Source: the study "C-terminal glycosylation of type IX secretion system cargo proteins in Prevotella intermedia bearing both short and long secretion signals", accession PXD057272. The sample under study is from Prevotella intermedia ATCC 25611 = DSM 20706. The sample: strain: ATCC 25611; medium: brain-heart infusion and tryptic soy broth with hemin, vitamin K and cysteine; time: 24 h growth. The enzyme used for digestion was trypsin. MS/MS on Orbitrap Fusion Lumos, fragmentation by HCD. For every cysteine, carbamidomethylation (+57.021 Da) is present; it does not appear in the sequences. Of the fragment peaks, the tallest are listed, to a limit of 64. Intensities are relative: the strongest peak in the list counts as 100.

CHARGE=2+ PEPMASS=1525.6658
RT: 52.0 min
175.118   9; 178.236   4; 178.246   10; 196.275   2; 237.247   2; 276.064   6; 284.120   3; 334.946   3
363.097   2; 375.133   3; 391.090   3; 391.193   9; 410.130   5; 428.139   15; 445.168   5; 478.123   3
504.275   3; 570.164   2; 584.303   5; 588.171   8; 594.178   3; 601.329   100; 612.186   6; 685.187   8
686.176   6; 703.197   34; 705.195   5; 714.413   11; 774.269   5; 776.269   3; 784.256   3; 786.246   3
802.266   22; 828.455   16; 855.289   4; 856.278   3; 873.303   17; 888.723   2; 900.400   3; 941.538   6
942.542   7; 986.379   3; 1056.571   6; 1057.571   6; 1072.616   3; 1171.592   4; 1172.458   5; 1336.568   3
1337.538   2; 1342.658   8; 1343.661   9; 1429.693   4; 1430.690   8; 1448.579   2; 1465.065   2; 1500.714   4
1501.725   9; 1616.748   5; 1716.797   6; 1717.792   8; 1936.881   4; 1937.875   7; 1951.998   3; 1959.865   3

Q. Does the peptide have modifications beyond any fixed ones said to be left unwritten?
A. Yes, modified as follows: cyclisation to pyroglutamate on the N-terminus.

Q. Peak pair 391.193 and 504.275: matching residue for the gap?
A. The spacing comes out at 113.082. That corresponds to leucine or isoleucine (L/I), residue mass 113.084.

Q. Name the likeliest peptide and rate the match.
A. (pyro)-QNSDCDVAIQGYTDASGNDDINIPLSER
How sure: firm, 99%
Other candidates: none

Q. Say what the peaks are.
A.
175.118,y1
276.064,int DC
363.097,int SDC
375.133,int CDV
391.090,int DCD
391.193,y3
410.130,b4-H2O
428.139,b4
478.123,int SDCD
504.275,y4
570.164,b5-H2O
584.303,y5-NH3
588.171,b5
601.329,y5
685.187,b6-H2O
686.176,b6-NH3
703.197,b6
714.413,y6
774.269,a7
784.256,b7-H2O
802.266,b7
828.455,y7
855.289,b8-H2O
856.278,b8-NH3
873.303,b8
941.538,y8
942.542,y8 iso1
986.379,b9
1056.571,y9
1057.571,y9 iso1
1171.592,y10
1342.658,y12
1343.661,y12 iso1
1429.693,y13
1500.714,y14
1716.797,y16
1717.792,y16 iso1
1936.881,y18
1937.875,y18 iso1

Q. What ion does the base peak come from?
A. The m/z 601.329 peak is y5, meaning the last 5 residues (PLSER), charge 1+.

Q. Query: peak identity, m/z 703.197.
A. m/z 703.197 represents b6, namely the first 6 residues (QNSDCD), charge 1+.